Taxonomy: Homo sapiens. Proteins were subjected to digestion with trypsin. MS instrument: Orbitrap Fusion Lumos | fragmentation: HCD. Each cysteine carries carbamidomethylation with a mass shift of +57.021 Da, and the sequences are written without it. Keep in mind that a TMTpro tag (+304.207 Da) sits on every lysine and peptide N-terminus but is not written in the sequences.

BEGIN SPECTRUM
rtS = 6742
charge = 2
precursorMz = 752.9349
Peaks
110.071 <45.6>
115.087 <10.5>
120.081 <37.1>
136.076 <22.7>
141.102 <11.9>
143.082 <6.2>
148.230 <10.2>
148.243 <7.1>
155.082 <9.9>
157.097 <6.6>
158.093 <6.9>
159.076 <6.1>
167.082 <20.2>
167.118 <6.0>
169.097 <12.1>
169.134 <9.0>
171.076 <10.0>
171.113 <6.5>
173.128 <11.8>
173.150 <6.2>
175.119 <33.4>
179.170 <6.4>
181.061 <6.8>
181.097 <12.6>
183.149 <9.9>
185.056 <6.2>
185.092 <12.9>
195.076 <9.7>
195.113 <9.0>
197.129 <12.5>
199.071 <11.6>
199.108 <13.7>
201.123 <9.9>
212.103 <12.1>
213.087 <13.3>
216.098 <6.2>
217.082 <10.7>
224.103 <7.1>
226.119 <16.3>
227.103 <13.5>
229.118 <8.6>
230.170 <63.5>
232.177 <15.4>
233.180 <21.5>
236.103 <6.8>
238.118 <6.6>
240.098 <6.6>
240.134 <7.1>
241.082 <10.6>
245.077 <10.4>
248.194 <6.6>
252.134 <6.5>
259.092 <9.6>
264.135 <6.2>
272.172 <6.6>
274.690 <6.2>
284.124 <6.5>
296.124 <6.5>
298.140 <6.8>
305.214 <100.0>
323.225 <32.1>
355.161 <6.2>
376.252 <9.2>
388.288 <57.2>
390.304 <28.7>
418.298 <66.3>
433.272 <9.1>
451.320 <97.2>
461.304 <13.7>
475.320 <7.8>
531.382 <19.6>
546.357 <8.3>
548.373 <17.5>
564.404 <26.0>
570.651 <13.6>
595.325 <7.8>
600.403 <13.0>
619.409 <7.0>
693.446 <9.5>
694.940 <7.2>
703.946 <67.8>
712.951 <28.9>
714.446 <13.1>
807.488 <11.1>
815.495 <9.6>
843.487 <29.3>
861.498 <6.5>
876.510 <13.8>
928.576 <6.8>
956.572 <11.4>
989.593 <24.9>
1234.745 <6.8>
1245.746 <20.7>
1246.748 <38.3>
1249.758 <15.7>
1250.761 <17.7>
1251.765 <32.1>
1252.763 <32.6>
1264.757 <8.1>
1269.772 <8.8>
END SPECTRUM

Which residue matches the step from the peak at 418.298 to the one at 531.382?
Gap 113.084: leucine or isoleucine (L/I), residue mass 113.084.

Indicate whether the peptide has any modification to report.
Yes; phosphorylation on S3.

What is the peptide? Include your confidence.
LLS[+79.9663]NELK
Match confidence: 99%
Close rivals: n/a

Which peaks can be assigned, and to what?
305.214 is whole tag | 451.320 is y1+ | 703.946 is precursor-H3PO4++ | 418.298 is b1+ | 843.487 is b5-H3PO4+ | 390.304 is a1+ | 564.404 is y2+ | 989.593 is y6-H3PO4+ | 531.382 is b2+ | 876.510 is y5-H3PO4+ | 714.446 is b4-H3PO4+ | 600.403 is b3-H3PO4+ | 956.572 is b6-H3PO4+ | 807.488 is y4+ | 693.446 is y3+

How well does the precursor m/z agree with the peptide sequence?
Using the theoretical m/z of 752.9352, one obtains an error of -0.4 ppm.